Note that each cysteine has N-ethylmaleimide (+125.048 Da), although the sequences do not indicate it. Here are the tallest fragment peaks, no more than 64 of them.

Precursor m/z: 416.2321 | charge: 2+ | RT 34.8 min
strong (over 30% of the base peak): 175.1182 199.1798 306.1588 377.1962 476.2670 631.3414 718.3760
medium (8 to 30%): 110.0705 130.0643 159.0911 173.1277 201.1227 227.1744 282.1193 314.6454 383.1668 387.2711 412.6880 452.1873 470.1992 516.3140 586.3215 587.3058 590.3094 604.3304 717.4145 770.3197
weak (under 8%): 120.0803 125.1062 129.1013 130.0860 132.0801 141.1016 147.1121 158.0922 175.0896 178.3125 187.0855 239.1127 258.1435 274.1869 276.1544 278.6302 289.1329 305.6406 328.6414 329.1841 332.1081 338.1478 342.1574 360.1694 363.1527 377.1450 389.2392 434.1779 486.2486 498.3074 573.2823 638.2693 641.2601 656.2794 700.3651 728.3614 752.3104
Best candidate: LSDELVR
Estimated probability: 99%
Other candidates: none
Formula: C35H62N10O13
Monoisotopic mass: 830.4498 Da
Share of listed intensity explained: 33%
Bond coverage: 6 of 6
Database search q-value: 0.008
Neutral mass: 830.450 Da
Peak annotations: 718.3760 y6; 631.3414 y5; 175.1182 y1; 516.3140 y4; 173.1277 a2; 201.1227 b2; 387.2711 y3; 158.0922 y1-NH3; 274.1869 y2; 700.3651 y6-H2O; 332.1081 SDE internal; 498.3074 y4-H2O
Another precursor seems to contribute: SGHTSWNVAMR [z=3] - 282.1193 b3; 306.1588 y2; 377.1962 y3; 383.1668 b4; 470.1992 b5; 476.2670 y4; 590.3094 y5; 656.2794 b6; 770.3197 b7

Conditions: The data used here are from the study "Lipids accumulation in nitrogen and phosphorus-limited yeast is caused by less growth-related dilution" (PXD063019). Organisms in this study: Yarrowia lipolytica and Rhodotorula toruloides. Cryomilled cells lysed in SDS, reduced, NEM-alkylated, methanol-chloroform precipitated, UPS2 spiked, LysC/trypsin digested, medium-pH reverse-phase fractionated into 24 fractions; label-free DDA on nLC-1200 with Orbitrap Fusion Lumos, 90-min gradient. The sample: strain: IFO0880; material: cells; method: label-free data-dependent acquisition, Orbitrap Fusion Lumos. Proteins were digested with trypsin. Method used for fragmentation: HCD.